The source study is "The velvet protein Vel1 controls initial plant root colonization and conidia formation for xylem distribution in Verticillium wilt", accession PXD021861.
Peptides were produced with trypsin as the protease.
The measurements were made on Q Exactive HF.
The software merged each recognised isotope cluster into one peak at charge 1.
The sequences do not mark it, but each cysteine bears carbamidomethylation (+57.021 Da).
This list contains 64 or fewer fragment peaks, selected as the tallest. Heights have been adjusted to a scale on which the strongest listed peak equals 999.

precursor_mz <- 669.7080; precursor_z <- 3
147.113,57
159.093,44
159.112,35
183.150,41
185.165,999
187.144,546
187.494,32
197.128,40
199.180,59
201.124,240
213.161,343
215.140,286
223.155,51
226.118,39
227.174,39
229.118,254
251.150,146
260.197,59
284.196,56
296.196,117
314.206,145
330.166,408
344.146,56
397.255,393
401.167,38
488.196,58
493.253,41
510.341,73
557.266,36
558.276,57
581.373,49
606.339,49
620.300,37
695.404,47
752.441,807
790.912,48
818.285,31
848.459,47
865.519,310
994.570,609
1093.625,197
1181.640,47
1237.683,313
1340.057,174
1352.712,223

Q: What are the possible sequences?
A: VITLDLDGSVELGNAIHIK
Estimated probability: 99%

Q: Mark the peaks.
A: 147.113 y1+, 185.165 a2+, 187.144 IT-CO internal, 197.128 IT-H2O internal, 201.124 LD-CO internal, 213.161 b2+, 215.140 IT internal, 223.155 IH-CO internal, 229.118 LD internal, 251.150 IH internal, 260.197 y2+, 296.196 b3-H2O+, 314.206 b3+, 330.166 TLD internal, 344.146 DLD internal, 397.255 y3+, 401.167 DLDG internal, 510.341 y4+, 581.373 y5+, 752.441 y7+, 790.912 y15++, 865.519 y8+, 994.570 y9+, 1093.625 y10+, 1237.683 y12+, 1352.712 y13+